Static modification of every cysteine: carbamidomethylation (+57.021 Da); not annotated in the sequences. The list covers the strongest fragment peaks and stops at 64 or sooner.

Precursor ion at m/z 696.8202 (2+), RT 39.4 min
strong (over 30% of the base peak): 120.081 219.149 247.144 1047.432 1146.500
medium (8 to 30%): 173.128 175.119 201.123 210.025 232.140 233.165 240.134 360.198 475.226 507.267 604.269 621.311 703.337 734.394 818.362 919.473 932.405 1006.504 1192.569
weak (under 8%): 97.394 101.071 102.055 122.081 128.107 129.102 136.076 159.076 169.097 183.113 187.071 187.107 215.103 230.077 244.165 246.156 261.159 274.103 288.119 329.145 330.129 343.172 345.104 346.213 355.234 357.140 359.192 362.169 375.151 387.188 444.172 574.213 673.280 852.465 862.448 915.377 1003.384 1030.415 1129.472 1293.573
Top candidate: VFVDNDVEDNAR
Est. probability: 0.99
Other contenders: n/a
Elemental formula: C58H89N17O23
Mass error: -4.2 ppm
Matched intensity: 66%
Backbone bonds with an ion: 11 of 11
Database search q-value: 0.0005
Organism: Porites lobata
Precursor neutral mass: 1391.626 Da
Fragment annotation: 102.055 imm(E), 120.081 imm(F), 175.119 y(1), 187.107 VD-CO internal, 215.103 VD internal, 219.149 a(2), 230.077 DN internal, 246.156 y(2), 247.144 b(2), 329.145 VDN internal, 343.172 y(3)-NH3, 345.104 DND internal, 346.213 b(3), 360.198 y(3), 362.169 FVD internal, 444.172 VDND internal, 475.226 y(4), 604.269 y(5), 673.280 b(6)-NH3, 703.337 y(6), 818.362 y(7), 915.377 y(8)-NH3, 932.405 y(8), 1030.415 y(9)-NH3, 1047.432 y(9), 1129.472 b(10)-H2O, 1146.500 y(10), 1293.573 y(11)

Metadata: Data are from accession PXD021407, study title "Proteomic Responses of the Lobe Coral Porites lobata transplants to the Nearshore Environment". The sample originates from Porites lobata. Recorded for this sample: material: coral fragment; extract: host S9 post-mitochondrial protein fraction, tryptic digest. Peptides were generated by digestion with trypsin. Data were collected with HCD fragmentation on Q Exactive.